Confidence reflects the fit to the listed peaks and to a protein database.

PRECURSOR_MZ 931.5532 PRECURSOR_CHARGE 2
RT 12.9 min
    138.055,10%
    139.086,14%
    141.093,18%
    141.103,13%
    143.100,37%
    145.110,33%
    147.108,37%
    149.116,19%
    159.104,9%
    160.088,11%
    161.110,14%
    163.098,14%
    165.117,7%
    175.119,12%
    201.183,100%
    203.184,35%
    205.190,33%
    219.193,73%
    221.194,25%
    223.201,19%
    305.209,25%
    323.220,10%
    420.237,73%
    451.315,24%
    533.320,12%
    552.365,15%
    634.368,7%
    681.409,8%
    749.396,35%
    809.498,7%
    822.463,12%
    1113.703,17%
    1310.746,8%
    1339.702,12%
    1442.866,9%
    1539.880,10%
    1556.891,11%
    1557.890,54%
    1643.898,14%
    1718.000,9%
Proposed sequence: (itraq8)-DLTDK(itraq8)ETK(itraq8) [confident, 99%]
PTMs: an iTRAQ 8-plex tag on the N-terminus, an iTRAQ 8-plex tag on K5 and an iTRAQ 8-plex tag on K8; Formula: C60[13C]21H140N19[15N]3O26; Error: -0.3 ppm; Cleavages seen: 7 of 7; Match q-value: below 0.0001; Organism: Acanthochromis polyacanthus
Assignments:
    138.055,10% <?>
    139.086,14% <?>
    141.093,18% <?>
    141.103,13% <?>
    143.100,37% <?>
    145.110,33% <?>
    147.108,37% <?>
    149.116,19% <?>
    159.104,9% <?>
    160.088,11% <?>
    161.110,14% <?>
    163.098,14% <?>
    165.117,7% <?>
    175.119,12% <?>
    201.183,100% <?>
    203.184,35% <?>
    205.190,33% <?>
    219.193,73% <?>
    221.194,25% <?>
    223.201,19% <?>
    305.209,25% <tag ion>
    323.220,10% <?>
    420.237,73% <b1>
    451.315,24% <y1>
    533.320,12% <b2>
    552.365,15% <y2>
    634.368,7% <b3>
    681.409,8% <y3>
    749.396,35% <b4>
    809.498,7% <?>
    822.463,12% <?>
    1113.703,17% <y4>
    1310.746,8% <b6>
    1339.702,12% <?>
    1442.866,9% <y7>
    1539.880,10% <?>
    1556.891,11% <?>
    1557.890,54% <?>
    1643.898,14% <?>
    1718.000,9% <?>

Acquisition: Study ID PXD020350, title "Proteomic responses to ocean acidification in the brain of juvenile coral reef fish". This one is from Acanthochromis polyacanthus. The study examines how elevated CO2 (short-term, long-term developmental and inter-generational exposure) affects the brain proteome of 5-week-old juvenile spiny damselfish whose parents were either behaviourally sensitive or tolerant to elevated CO2. Pools of three brains per treatment and parental phenotype were labelled with iTRAQ 8-plex, giving two experiments (two family lines) each mixing four CO2 treatments for two parental phenotypes. Recorded for this sample: material: whole brain; time: juvenile, 5 weeks old; extract: protein, tryptic peptides, SCX fractionated; mixed channels: control and elevated CO2 (short-term, long-term, inter-generational) for sensitive and tolerant parental phenotypes. The peptides result from digestion with trypsin. The mass spectrometer used for acquisition was Q Exactive HF.